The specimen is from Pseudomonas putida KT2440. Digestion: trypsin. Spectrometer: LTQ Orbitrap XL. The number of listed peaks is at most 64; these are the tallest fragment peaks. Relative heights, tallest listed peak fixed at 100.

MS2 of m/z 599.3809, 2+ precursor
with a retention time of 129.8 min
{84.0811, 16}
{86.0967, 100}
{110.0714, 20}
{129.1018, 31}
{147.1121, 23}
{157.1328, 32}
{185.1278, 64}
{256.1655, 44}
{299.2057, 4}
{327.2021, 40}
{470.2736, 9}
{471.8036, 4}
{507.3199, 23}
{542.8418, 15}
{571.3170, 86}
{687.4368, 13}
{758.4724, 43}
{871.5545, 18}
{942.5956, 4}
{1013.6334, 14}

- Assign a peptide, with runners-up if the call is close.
  IAAAIALKDLAK
How sure: 99%

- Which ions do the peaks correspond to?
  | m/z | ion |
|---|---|
| 84.0811 | immonium K-NH3 |
| 86.0967 | immonium L/I |
| 129.1018 | y1-H2O |
| 147.1121 | y1 |
| 157.1328 | a2 |
| 185.1278 | b2 |
| 256.1655 | b3 |
| 299.2057 | a4 |
| 327.2021 | b4 |
| 471.8036 | y9++ |
| 507.3199 | y10++ |
| 542.8418 | y11++ |
| 687.4368 | y6 |
| 758.4724 | y7 |
| 871.5545 | y8 |
| 942.5956 | y9 |
| 1013.6334 | y10 |